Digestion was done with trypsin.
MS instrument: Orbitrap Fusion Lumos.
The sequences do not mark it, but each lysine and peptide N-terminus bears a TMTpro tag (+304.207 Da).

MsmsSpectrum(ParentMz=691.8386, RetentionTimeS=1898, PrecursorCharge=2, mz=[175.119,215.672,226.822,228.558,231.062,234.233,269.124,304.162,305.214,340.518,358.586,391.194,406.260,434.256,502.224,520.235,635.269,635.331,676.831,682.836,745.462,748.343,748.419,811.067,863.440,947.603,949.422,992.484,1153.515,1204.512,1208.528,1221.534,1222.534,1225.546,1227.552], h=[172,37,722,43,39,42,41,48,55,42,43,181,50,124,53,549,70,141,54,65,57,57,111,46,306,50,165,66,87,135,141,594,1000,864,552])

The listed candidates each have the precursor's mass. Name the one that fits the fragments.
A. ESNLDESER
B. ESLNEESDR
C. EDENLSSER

Option A.

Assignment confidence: confident, 99%
What each peak is:
175.119,y1
304.162,y2
305.214,cleaved tag
391.194,y3
406.260,a1
434.256,b1
502.224,y4-H2O
520.235,y4
635.269,y5
635.331,b3
682.836,precursor-H2O 2+
748.343,y6
748.419,b4
863.440,b5
949.422,y8
992.484,b6